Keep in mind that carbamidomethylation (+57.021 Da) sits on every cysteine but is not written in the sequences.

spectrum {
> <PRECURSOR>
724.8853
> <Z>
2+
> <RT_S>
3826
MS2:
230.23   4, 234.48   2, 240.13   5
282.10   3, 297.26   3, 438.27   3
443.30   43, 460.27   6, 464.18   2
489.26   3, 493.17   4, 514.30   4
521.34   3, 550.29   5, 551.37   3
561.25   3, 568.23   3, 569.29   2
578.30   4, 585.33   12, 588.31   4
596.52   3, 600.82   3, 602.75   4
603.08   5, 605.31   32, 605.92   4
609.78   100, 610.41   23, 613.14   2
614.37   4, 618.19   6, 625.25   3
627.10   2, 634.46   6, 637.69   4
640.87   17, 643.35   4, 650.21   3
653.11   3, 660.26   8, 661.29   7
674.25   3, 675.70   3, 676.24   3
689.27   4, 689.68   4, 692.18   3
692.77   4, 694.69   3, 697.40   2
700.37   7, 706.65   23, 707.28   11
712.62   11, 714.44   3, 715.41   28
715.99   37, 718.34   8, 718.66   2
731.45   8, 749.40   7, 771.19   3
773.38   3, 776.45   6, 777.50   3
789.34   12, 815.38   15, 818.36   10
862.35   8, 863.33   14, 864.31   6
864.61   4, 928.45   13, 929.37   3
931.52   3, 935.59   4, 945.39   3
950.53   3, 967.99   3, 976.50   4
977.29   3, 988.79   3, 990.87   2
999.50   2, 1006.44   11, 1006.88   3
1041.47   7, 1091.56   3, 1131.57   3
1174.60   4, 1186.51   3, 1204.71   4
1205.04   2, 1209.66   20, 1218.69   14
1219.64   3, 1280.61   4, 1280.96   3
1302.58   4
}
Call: APAPALLDDAAPAQK (almost certain, 99%)
PTMs: none
Theoretical neutral mass: 1447.7671 Da
Precursor error: -7.6 ppm
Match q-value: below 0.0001
Species: Prymnesium parvum
Neutral mass: 1447.756 Da
Fragment annotation: 240.13 is b3, 443.30 is y4, 514.30 is y5, 521.34 is b6, 585.33 is y6, 605.31 is y12++, 634.46 is b7, 640.87 is y13++, 700.37 is y7, 715.99 is p-H2O++, 731.45 is b8-H2O, 749.40 is b8, 815.38 is y8, 928.45 is y9, 929.37 is y9 13C, 935.59 is b10, 1006.44 is b11, 1041.47 is y10, 1174.60 is b13, 1209.66 is y12, 1280.61 is y13, 1302.58 is b14

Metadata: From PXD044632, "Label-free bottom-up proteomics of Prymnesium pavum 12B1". Organism: Prymnesium parvum. Recorded for this sample: strain: 12B1; material: lyophilized cell pellet; extract: tryptic peptides (urea/SDS lysate). The peptides result from digestion with trypsin. For these measurements the instrument was Orbitrap Fusion and fragmentation was done by CID. Expect fragment mass errors of up to 0.5 m/z.